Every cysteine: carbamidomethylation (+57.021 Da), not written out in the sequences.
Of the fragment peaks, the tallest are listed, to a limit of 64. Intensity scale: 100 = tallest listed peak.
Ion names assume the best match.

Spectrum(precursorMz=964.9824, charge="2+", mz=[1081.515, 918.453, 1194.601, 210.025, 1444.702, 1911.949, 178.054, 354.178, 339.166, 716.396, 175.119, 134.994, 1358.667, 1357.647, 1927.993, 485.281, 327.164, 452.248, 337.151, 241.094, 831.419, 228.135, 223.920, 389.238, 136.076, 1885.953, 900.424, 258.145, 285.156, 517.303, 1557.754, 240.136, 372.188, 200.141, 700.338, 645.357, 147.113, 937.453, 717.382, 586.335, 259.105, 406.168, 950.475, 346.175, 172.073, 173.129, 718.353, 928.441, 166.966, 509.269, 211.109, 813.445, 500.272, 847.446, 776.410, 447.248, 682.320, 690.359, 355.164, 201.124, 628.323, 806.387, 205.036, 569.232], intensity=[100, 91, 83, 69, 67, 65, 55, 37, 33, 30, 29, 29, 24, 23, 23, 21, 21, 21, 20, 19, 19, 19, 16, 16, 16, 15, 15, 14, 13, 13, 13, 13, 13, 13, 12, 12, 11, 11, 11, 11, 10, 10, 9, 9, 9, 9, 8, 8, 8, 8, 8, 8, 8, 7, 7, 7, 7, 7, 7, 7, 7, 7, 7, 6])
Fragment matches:
ion	m/z
y1 +K	147.113
y3 +LE	389.238
y4 +Q	517.303
y5 +Q	645.357
y6 +A	716.396
y7 +D	831.419
y8 +S	918.453
y9 +Y	1081.515
y10 +L	1194.601
y11 +Y	1357.647
y12 +S	1444.702
y13 +L	1557.754
b2 +IN	228.135
b3 +G	285.156
b4 +S	372.188
b5 +L	485.281
y2-H2O	258.145
y4-NH3	500.272
y5-NH3	628.323
b2-NH3	211.109
b4-H2O	354.178
b4-NH3	355.164
b7-NH3	718.353
a2	200.141
int(NG)	172.073
int(SL-CO)	173.129
int(SL)	201.124
int(NGS-H2O)	241.094
int(NGS)	259.105
immonium Y	136.076
Proposed peptide: INGSLSYLYSDAQQLEK
P(correct): 0.99
Mass error: -1.3 ppm | Explained intensity: 54% | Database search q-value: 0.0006 | Source protein: Mitochondrial distribution and morphology protein 10 (MDM10, P18409) | Protein positions: 67-83 | Species: Saccharomyces cerevisiae | Residues the ladder does not order: I1-N2, L15-E16

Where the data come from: The study's record names Chlamydomonas reinhardtii and Saccharomyces cerevisiae. Recorded for this sample: material: cell lysate; medium: full medium with 2% glucose; extract: GFP-Trap co-immunoprecipitation, on-bead tryptic digest. Peptides were generated by digestion with trypsin. MS used: Q Exactive HF. These are deconvoluted peaks, so an ion of higher charge, the precursor included, can appear at its 1+ m/z.